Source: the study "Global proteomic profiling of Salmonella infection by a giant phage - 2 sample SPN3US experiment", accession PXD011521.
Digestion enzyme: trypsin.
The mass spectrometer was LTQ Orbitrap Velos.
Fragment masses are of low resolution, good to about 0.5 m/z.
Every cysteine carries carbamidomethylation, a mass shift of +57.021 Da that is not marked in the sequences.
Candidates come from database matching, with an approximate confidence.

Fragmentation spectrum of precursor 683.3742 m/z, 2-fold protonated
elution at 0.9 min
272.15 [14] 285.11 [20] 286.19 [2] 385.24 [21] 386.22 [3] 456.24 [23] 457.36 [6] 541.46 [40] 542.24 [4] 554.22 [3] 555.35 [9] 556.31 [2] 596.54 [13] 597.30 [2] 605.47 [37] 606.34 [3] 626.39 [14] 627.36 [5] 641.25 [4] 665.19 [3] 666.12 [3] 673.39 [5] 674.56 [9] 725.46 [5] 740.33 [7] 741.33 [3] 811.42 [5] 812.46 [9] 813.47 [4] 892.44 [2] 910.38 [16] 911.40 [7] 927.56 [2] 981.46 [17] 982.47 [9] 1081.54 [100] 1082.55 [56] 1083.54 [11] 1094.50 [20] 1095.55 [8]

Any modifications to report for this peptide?
No, nothing to report.

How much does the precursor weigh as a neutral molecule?
Neutral mass: 1364.734 Da; formula: (m/z − 1.00728) × 2.

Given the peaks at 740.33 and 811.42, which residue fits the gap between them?
The match is alanine (A): gap 71.09, residue mass 71.04.

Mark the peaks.
y2	272.15
b3	285.11
y3	385.24
y3+i	386.22
y4	456.24
y4+i	457.36
y11(2+)	541.46
b6	554.22
y5	555.35
y5+i	556.31
y12-H2O(2+)	596.54
y12(2+)	605.47
y6	626.39
y6+i	627.36
b7	641.25
precursor-H2O(2+)	674.56
y7	725.46
b8	740.33
b8+i	741.33
b9	811.42
y8	812.46
y8+i	813.47
b10-H2O	892.44
b10	910.38
b10+i	911.40
y9	927.56
b11	981.46
b11+i	982.47
y11	1081.54
y11+i	1082.55
b12	1094.50
b12+i	1095.55

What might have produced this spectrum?
GVQPGDSVAVALPR
Posterior probability: 99%